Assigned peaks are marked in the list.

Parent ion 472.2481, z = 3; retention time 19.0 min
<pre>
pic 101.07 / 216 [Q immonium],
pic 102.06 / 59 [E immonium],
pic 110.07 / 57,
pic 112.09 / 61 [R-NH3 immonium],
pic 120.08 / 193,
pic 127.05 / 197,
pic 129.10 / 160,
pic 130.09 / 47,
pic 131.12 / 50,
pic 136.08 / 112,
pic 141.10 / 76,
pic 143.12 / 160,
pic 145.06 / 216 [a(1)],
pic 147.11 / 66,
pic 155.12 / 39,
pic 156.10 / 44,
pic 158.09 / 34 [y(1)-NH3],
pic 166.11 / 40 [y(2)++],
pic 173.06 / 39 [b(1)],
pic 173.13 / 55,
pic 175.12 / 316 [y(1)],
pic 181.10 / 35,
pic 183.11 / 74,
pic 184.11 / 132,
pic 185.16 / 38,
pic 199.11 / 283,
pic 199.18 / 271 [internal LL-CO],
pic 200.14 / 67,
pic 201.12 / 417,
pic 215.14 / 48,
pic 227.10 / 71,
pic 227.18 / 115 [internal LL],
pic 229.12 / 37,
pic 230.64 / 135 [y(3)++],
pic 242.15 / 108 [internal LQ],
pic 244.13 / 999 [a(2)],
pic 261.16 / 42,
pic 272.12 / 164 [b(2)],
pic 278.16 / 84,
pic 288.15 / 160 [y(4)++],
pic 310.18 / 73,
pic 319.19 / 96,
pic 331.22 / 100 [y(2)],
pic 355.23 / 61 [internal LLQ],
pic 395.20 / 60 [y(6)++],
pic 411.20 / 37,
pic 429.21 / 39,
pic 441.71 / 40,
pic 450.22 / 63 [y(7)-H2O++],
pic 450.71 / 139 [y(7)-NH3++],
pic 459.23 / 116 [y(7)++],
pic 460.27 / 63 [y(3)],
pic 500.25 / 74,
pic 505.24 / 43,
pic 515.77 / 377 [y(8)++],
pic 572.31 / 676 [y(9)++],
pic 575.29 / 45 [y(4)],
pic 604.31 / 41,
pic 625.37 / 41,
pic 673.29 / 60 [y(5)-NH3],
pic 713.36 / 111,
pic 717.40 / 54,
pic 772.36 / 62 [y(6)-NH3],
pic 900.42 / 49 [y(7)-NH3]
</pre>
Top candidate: (cam)-DVLLQVDDERR
Probability: 0.75
Lower-ranked matches: D(cam)VLLQVDDERR [0.10]
Protein match: Myosin-9 (PAL_GLEAN10015410, L5KG11) | Taxon: Pteropus alecto | Measured neutral mass: 1413.722 Da

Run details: Peptides were produced with trypsin as the protease. These are HCD spectra acquired on Q Exactive HF.